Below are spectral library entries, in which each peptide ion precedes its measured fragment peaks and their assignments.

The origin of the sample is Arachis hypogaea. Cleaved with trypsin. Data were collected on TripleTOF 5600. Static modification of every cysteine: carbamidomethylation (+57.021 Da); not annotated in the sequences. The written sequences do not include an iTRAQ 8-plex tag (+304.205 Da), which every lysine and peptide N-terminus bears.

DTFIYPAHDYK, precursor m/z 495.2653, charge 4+
110.07	60	imm(H)
130.06	17	?
132.08	13	?
136.08	100	imm(Y)
141.10	12	?
143.10	26	?
145.11	16	?
147.11	14	?
159.09	80	?
161.11	12	?
163.11	19	?
187.09	13	?
201.18	73	?
203.18	17	?
205.19	12	?
219.19	29	?
229.12	13	?
233.13	13	?
253.09	16	?
305.21	18	?
305.21	16	cleaved tag
305.23	7	?
306.16	7	internal-PAH
314.21	7	?
323.22	9	?
334.12	6	?
362.24	8	?
376.24	8	?
406.26	9	?
419.24	8	?
420.24	48	b1
422.21	7	?
433.75	9	y4^2
434.24	27	?
434.25	29	?
434.28	10	y1-NH3
451.31	71	y1
461.30	8	?
475.28	9	?
477.26	7	?
491.29	7	?
493.30	20	a2
503.26	17	?
503.28	18	b2-H2O
521.27	41	internal-FIYP
521.29	34	b2
599.32	7	y7^2
614.37	40	y2
614.39	32	?
638.36	12	?
640.33	7	?
640.37	7	a3
650.35	7	b3-H2O
656.35	17	?
666.34	9	?
668.36	25	b3
684.32	8	?
684.36	12	?
729.41	18	y3
800.44	9	?
842.42	8	?
866.45	9	y4
870.43	9	?
1034.55	22	y6
Assignment confidence: 0.99

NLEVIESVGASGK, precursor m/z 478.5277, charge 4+
110.07	27	?
136.07	31	?
141.09	21	?
143.10	35	?
145.11	23	?
159.11	25	?
161.11	15	?
163.11	16	?
171.08	21	?
175.11	16	?
185.16	23	?
201.18	65	?
203.18	19	?
215.14	19	?
219.19	36	?
221.19	19	?
243.14	25	?
290.15	14	?
298.14	14	?
305.20	21	?
305.20	29	?
305.22	15	cleaved tag
312.15	21	?
343.22	10	?
376.25	34	?
380.73	17	?
381.26	14	?
388.24	14	?
391.26	14	a1
401.21	10	?
404.28	29	?
411.22	10	?
419.25	100	b1
420.24	21	?
451.30	33	?
451.33	33	y1
489.34	17	?
503.35	14	?
504.35	23	a2
508.32	27	?
508.34	23	y2
508.37	14	?
532.33	41	b2
532.35	15	?
560.37	12	?
595.35	15	?
595.38	35	y3
616.43	11	?
633.36	12	a3
644.35	19	b3-NH3
660.38	12	?
661.35	19	?
661.37	89	b3
661.40	46	?
666.41	13	y4
723.40	12	?
724.43	13	?
732.44	14	a4
760.44	40	b4
760.48	10	?
761.46	12	?
873.52	31	b5
1002.57	12	b6
1071.58	18	b7-H2O
Assignment confidence: 0.99